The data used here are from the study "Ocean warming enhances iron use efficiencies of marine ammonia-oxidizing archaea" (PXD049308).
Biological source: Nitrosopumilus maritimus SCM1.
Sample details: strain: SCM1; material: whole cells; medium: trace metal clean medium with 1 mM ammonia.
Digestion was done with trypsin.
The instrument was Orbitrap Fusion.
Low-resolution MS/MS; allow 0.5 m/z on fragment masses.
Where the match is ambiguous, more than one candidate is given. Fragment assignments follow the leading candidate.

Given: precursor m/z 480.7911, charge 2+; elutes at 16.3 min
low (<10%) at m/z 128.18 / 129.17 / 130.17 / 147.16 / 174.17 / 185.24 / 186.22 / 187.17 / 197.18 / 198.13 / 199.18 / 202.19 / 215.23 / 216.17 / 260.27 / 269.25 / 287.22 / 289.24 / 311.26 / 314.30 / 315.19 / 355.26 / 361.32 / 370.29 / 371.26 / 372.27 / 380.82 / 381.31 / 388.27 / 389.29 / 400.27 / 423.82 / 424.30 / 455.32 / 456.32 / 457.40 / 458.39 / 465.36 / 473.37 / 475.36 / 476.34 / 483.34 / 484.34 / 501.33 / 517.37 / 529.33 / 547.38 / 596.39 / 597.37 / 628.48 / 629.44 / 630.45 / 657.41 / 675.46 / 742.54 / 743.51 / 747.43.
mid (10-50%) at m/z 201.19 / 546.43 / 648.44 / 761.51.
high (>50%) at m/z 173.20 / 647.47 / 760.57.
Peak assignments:
- y(1), 147.16
- y(2), 260.27
- y(3), 361.32
- y(4), 475.36
- y(5), 546.43
- y(6), 647.47
- y(7), 760.57
- y(7)²⁺, 380.82
- b(2), 201.19
- b(3), 314.30
- y(1)-H2O, 129.17
- y(6)-H2O, 629.44
- y(7)-H2O, 742.54
- a(2), 173.20
- y(4)+i, 476.34
- y(5)+i, 547.38
- y(6)+i, 648.44
- y(7)+i, 761.51
Proposed peptide: SLITANTIK 99%
Theoretical neutral mass: 959.5651 Da; Precursor mass error: +2.6 ppm; Cleavages seen: 7 of 8; Source protein: Large ribosomal subunit protein eL19 (rpl19e, A9A587); Taxon: Nitrosopumilus maritimus; Observed mass: 959.568 Da